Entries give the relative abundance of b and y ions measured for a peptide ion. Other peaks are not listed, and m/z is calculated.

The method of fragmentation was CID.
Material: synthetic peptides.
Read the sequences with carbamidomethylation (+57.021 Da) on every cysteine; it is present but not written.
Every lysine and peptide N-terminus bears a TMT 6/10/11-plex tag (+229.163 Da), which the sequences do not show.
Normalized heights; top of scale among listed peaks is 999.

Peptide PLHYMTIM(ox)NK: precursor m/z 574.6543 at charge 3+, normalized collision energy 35
289.187	241	b3^2
319.181	193	y3^2
370.718	614	b4^2
375.723	96	y4^2
376.276	674	y1
426.247	84	y5^2
436.239	361	b5^2
440.307	180	b2
486.762	445	b6^2
490.319	686	y2
491.767	229	y6^2
543.304	265	b7^2
577.366	217	b3
616.822	698	b8^2
637.354	999	y3
641.828	60	y8^2
673.844	349	b9^2
740.429	169	b4
750.438	241	y4
851.486	253	y5
871.470	217	b5
972.517	96	b6
982.526	48	y6
1085.602	48	b7

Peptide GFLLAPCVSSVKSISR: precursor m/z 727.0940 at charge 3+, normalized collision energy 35
231.637	30	y4^2
262.151	30	y2
287.192	80	b1
375.235	30	y3
410.266	60	y5^2
434.260	250	b2
459.800	40	y6^2
462.267	100	y4
503.316	110	y7^2
546.832	150	y8^2
547.344	490	b3
596.367	110	y9^2
660.428	999	b4
676.382	120	y10^2
731.465	659	b5
760.427	569	y12^2
816.969	380	y13^2
819.525	190	y5
828.518	30	b6
859.507	170	b12^2
873.511	330	y14^2
903.023	190	b13^2
918.593	509	y6
947.045	80	y15^2
959.565	130	b14^2
988.549	190	b7
1003.081	320	b15^2
1005.625	120	y7
1087.617	60	b8
1092.657	200	y8
1174.649	30	b9
1191.726	70	y9
1261.681	50	b10
1351.756	40	y10
1360.750	10	b11
1448.809	230	y11
1519.846	50	y12
1632.930	20	y13

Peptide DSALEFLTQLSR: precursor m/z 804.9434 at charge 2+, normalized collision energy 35
262.151	30	y2
345.197	370	b1
375.235	50	y3
432.229	220	b2
503.294	509	y4
553.814	130	y9^2
589.332	20	y10^2
604.341	220	y5
616.350	420	b4
717.425	280	y6
745.393	999	b5
864.494	719	y7
892.461	589	b6
993.536	380	y8
1005.545	380	b7
1106.593	450	b8
1177.658	220	y10
1234.652	130	b9
1264.690	519	y11
1347.736	90	b10
1434.768	120	b11

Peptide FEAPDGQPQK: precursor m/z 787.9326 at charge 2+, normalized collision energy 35
376.276	200	y1
377.239	170	b1
504.334	30	y2
506.281	589	b2
577.318	460	b3
601.387	999	y3
674.371	30	b4
729.446	10	y4
789.398	40	b5
846.419	50	b6
901.494	40	y6
974.478	330	b7
998.547	460	y7
1069.584	210	y8
1071.531	10	b8
1198.627	80	y9
1199.589	90	b9